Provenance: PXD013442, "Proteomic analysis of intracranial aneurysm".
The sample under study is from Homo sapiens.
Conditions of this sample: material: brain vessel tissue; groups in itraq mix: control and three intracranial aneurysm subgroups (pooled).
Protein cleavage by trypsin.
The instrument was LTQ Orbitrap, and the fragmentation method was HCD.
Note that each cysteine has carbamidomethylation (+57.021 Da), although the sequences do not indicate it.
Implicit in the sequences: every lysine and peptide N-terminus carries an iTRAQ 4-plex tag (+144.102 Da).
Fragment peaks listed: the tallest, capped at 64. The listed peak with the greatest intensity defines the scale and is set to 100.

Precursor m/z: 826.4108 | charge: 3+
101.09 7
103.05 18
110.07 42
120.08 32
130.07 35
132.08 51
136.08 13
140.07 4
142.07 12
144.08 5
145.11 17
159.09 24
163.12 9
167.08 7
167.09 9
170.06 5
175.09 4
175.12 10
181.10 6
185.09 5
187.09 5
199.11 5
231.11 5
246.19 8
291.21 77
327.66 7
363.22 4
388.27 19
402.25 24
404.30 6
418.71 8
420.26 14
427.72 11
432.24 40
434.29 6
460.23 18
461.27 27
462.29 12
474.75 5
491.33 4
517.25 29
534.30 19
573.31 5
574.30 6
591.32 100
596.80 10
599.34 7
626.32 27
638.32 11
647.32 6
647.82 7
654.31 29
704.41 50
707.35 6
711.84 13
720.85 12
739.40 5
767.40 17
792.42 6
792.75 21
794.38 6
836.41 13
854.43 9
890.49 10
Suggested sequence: E(-18.01)GFGHLSPTGTTEFWLGNEK
Match probability: 0.85
Mods: dehydration on E1 | Chemical formula: C108[13C]6H165N27[15N]2O33 | Theoretical neutral mass: 2476.2267 Da | Precursor error: -6.5 ppm | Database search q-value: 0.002 | Measured neutral mass: 2476.211 Da | Residues whose order the peaks leave open: E1-F3, P8-E13
Assigned peaks: y1+ (291.21), y2+ (420.26), y3+ (534.30), y4+ (591.32), y5+ (704.41), y6+ (890.49), b3+ (460.23), b4+ (517.25), b5+ (654.31), b5++ (327.66), b6+ (767.40), b7+ (854.43), b7++ (427.72), b13++ (720.85), b14++ (794.38), y2-H2O+ (402.25), y4-H2O+ (573.31), y4-NH3+ (574.30), b7-H2O+ (836.41), b7-H2O++ (418.71), b11-H2O++ (596.80), b12-H2O++ (647.32), b13-H2O++ (711.84), a3+ (432.24), a5+ (626.32), a6+ (739.40), int. SP-H2O (167.08), int. PT-H2O (181.10), int. SP (185.09), int. PT (199.11), H immonium (110.07), F immonium (120.08), W immonium (159.09), intact tag (145.11), b12-H2O++ M+1 (647.82)